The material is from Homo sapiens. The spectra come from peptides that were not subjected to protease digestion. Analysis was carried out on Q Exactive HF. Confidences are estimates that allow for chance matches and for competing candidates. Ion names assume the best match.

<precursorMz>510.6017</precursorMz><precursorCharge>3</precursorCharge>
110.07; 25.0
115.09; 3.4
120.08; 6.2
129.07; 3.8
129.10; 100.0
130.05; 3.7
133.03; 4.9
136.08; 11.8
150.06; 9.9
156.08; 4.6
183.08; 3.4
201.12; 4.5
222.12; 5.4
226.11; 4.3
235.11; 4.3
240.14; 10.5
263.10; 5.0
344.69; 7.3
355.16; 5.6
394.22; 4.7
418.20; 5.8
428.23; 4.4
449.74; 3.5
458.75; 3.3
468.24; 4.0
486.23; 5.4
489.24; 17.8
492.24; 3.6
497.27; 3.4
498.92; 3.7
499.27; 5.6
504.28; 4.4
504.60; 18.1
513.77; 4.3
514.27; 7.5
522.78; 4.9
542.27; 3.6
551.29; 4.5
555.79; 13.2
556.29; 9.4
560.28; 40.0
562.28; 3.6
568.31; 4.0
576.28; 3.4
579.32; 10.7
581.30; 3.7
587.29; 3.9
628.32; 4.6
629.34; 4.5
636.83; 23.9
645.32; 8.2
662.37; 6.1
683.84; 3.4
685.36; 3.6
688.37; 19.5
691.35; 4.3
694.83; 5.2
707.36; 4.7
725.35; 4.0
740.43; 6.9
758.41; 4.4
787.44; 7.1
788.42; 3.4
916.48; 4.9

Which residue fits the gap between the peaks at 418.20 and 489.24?
Measured gap 71.04 versus residue mass 71.04: a match to alanine (A).

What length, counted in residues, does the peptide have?
Residues: 14.

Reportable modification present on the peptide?
Nope.

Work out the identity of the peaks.
418.20: y(4)
489.24: y(5)
560.28: y(6)
688.37: y(7)
344.69: y(7)++
787.44: y(8)
394.22: y(8)++
458.75: y(9)++
522.78: y(10)++
579.32: y(11)++
636.83: y(12)++
542.27: y(6)-H2O
449.74: y(9)-H2O++
513.77: y(10)-H2O++
514.27: y(10)-NH3++
628.32: y(12)-NH3++
240.14: b(2)-H2O
355.16: b(3)-H2O
725.35: b(6)-H2O
504.60: parent-H2O+++

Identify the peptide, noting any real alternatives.
EKDLQEVKAAARDG
Estimated confidence: near certain

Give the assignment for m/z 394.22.
m/z 394.22 corresponds to y(8)++, i.e. the last 8 residues (VKAAARDG), charge 2+.

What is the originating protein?
Talin-1 (TLN1, Q9Y490), residues 1061 to 1074.

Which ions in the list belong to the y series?
y4, y5, y6, y7, y8, y9, y10, y11 and y12.